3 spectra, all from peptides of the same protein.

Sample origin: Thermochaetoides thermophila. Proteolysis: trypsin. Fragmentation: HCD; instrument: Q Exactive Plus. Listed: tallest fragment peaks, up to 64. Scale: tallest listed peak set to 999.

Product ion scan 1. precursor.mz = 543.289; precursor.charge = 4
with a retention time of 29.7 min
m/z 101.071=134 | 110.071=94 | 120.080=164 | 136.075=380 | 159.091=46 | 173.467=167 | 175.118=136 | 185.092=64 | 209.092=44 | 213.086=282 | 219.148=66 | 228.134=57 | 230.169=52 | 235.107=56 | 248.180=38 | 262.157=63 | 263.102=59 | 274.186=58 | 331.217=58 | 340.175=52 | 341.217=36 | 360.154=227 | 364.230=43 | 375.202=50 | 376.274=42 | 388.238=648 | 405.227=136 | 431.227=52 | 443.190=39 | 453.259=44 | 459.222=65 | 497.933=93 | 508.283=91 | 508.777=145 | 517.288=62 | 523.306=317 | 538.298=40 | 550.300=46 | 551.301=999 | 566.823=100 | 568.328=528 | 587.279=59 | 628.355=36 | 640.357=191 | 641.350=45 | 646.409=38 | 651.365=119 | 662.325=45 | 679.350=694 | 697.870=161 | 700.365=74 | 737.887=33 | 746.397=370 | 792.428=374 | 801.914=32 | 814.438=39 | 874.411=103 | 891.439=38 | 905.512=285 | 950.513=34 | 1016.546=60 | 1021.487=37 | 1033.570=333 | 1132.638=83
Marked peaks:
175.118	y1 +R
274.186	y2 +V
405.227	y3 +M
340.175	y5(2+) +HH
792.428	y6 +L
905.512	y7 +L
453.259	y7(2+)
1033.570	y8 +Q
517.288	y8(2+)
1132.638	y9 +V
566.823	y9(2+)
640.357	y10(2+) +F
697.870	y11(2+) +D
746.397	y12(2+) +P
497.933	y12(3+)
331.217	b1 +(tmt)-T
388.238	b2 +G
551.301	b3 +Y
891.439	b6 +QPD
1016.546	y8-NH3
508.777	y8-NH3(2+)
737.887	y12-NH3(2+)
801.914	y13-NH3(2+)
874.411	b6-NH3
1021.487	b7-NH3
523.306	a3
185.092	int(PD-CO)
213.086	int(PD)
228.134	int(VQ)
235.107	int(DF-CO)
263.102	int(DF)
341.217	int(VQL)
360.154	int(PDF)
364.230	int(LLH)
375.202	int(FVQ)
459.222	int(PDFV)
587.279	int(PDFVQ)
700.365	int(PDFVQL)
101.071	Q immonium
110.071	H immonium
120.080	F immonium
136.075	Y immonium
230.169	intact tag
Putative IDs:
  (tmt)-TGYQPDFVQLLHHMVR (99%)

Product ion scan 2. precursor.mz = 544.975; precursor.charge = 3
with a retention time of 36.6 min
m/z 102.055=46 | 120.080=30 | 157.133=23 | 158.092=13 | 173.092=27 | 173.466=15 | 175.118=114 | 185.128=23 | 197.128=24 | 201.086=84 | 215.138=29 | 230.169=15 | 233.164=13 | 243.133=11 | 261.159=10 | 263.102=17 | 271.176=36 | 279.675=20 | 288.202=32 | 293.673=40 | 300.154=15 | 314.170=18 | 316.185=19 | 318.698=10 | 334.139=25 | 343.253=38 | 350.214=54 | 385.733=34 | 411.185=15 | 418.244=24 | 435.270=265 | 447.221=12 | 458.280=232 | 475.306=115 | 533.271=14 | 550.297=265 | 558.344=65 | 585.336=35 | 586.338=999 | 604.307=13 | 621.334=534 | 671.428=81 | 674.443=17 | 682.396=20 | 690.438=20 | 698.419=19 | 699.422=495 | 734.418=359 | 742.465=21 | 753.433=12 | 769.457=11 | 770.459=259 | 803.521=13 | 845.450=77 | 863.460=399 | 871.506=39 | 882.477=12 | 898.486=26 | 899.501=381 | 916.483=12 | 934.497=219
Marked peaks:
175.118	y1 +R
288.202	y2 +L
435.270	y3 +F
550.297	y4 +D
621.334	y5 +A
734.418	y6 +L
863.460	y7 +E
934.497	y8 +A
343.253	b1 +(tmt)-L
458.280	b2 +D
586.338	b3 +Q
699.422	b4 +L
770.459	b5 +A
899.501	b6 +E
158.092	y1-NH3
271.176	y2-NH3
418.244	y3-NH3
533.271	y4-NH3
604.307	y5-NH3
845.450	y7-H2O
916.483	y8-H2O
682.396	b4-NH3
753.433	b5-NH3
882.477	b6-NH3
558.344	a3
671.428	a4
742.465	a5
871.506	a6
157.133	int(LA-CO)
173.092	int(AE-CO)
185.128	int(LA)
201.086	int(AE)
215.138	int(EL-CO)
233.164	int(FL-CO)
243.133	int(EL)
261.159	int(FL)
263.102	int(DF)
300.154	int(LAD)
314.170	int(LAE)
334.139	int(ADF)
447.221	int(LADF)
102.055	E immonium
120.080	F immonium
230.169	intact tag
Putative IDs:
  (tmt)-LDQLAELADFLR (99%)

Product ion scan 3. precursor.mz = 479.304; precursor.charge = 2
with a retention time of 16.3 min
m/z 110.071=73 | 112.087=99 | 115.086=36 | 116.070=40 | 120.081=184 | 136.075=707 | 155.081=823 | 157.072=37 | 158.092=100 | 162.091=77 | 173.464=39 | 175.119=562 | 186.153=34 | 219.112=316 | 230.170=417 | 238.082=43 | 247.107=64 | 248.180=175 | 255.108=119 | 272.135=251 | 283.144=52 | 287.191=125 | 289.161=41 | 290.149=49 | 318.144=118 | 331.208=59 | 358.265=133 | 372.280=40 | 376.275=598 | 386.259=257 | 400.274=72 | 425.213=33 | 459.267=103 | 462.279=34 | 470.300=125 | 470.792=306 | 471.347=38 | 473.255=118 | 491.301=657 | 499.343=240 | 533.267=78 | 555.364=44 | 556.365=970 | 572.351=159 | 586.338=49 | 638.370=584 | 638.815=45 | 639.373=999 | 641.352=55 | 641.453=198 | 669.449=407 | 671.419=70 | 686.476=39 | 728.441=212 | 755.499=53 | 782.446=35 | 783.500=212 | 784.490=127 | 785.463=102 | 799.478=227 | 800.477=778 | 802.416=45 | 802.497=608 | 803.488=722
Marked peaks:
175.119	y1 +R
289.161	y2 +N
459.267	y4 +GI
572.351	y5 +L
671.419	y6 +V
287.191	b1 +(tmt)-G
386.259	b2 +V
499.343	b3 +L
556.365	b4 +G
669.449	b5 +I
158.092	y1-NH3
272.135	y2-NH3
358.265	a2
471.347	a3
641.453	a5
470.300	parent-H2O(2+)
470.792	parent-NH3(2+)
112.087	R-NH3 immonium
230.170	intact tag
Putative IDs:
  (tmt)-GVLGINR (99%)

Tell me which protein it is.
Clathrin heavy chain (CTHT_0072960, G0SHQ1, Chaetomium thermophilum).